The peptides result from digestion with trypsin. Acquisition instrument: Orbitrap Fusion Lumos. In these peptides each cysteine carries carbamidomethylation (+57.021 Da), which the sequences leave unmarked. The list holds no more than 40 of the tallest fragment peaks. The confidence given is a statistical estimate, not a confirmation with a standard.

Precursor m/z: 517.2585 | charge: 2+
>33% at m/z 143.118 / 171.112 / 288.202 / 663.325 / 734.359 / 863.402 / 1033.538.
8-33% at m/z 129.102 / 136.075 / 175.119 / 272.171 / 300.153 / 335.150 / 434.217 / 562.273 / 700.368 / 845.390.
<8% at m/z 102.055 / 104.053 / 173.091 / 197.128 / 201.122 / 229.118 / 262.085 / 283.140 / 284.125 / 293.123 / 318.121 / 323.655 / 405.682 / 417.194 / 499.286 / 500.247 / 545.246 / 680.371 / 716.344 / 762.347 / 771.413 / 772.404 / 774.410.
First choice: AVEATQVCR
Estimated confidence: 99%
Competing matches: none
Mods: only the fixed ones; Theoretical neutral mass: 1032.5022 Da; Mass error: +0.2 ppm; Matched intensity: 63%; Bonds covered: 7 of 8; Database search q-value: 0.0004; Measured neutral mass: 1032.502 Da
Annotation: {"y1+": 175.119, "y2+": 335.150, "y3+": 434.217, "y4+": 562.273, "y5+": 663.325, "y6+": 734.359, "y7+": 863.402, "b2+": 171.112, "b3+": 300.153, "y2-NH3+": 318.121, "y3-NH3+": 417.194, "y4-NH3+": 545.246, "y5-NH3++": 323.655, "y6-H2O+": 716.344, "y7-H2O+": 845.390, "a2+": 143.118, "internal AT": 173.091, "internal VE-CO": 201.122, "internal VE": 229.118, "imm(E)": 102.055}